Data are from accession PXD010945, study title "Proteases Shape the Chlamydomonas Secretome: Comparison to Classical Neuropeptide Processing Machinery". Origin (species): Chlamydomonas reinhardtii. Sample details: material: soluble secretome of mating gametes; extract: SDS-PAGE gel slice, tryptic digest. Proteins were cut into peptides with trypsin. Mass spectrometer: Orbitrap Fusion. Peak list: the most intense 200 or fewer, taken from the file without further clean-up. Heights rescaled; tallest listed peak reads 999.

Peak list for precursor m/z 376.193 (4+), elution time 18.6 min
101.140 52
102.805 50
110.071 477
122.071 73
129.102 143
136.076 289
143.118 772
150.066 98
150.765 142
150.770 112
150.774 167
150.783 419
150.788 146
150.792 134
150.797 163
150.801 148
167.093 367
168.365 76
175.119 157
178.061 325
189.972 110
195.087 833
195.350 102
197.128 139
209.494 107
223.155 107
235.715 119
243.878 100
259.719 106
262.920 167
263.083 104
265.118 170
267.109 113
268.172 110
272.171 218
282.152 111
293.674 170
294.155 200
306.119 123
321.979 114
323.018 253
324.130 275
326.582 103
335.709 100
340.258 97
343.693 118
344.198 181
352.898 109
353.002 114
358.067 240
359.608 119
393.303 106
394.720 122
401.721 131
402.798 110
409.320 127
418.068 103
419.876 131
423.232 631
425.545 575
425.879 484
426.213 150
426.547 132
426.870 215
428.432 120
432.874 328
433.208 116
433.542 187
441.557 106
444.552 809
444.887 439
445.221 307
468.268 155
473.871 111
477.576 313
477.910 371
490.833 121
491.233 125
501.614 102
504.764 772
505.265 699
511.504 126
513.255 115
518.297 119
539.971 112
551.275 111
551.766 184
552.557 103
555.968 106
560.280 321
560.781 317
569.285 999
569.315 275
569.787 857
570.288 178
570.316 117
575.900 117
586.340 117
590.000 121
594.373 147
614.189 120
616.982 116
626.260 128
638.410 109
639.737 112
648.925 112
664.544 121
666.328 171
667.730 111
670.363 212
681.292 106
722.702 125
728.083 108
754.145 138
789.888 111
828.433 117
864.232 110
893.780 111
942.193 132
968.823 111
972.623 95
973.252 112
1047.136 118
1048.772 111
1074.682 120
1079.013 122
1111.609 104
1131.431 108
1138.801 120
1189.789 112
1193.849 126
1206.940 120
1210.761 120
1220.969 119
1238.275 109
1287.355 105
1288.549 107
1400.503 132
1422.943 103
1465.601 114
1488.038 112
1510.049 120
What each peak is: 110.071 = immonium H | 136.076 = immonium Y | 143.118 = a2 | 175.119 = y1 | 272.171 = y2 | 293.674 = y5^2 | 294.155 = internal-VGH | 306.119 = internal-GHE-H2O | 324.130 = internal-GHE | 344.198 = y6^2 | 394.720 = y7^2 | 423.232 = y8^2 | 425.545 = y11^3 | 425.879 = y11^3 iso1 | 426.213 = y11^3 iso2 | 426.547 = y11^3 iso3 | 444.552 = y12^3 | 444.887 = y12^3 iso1 | 445.221 = y12^3 iso2 | 468.268 = y4-NH3 | 477.576 = y13^3 | 477.910 = y13^3 iso1 | 504.764 = y9^2 | 505.265 = y9^2 iso1 | 560.280 = y10-H2O^2 | 560.781 = y10-H2O^2 iso1 | 569.285 = y10^2 | 569.315 = y5-NH3 | 569.787 = y10^2 iso1 | 570.288 = y10^2 iso2 | 570.316 = y5-NH3 iso1 | 586.340 = y5 | 666.328 = y12^2 | 670.363 = y6-NH3 | 828.433 = y8-NH3
Candidate sequences:
- AVGHEYGTTTGRPR - 0.99
PTMs: none
Molecular formula: C63H100N22O21
Calculated monoisotopic mass: 1500.7433 Da
Share of listed intensity explained: 46%
Cleavages seen: 11 of 13
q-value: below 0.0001
Organism: Chlamydomonas reinhardtii
Precursor neutral mass: 1500.743 Da
Order taken from the database: T10-R12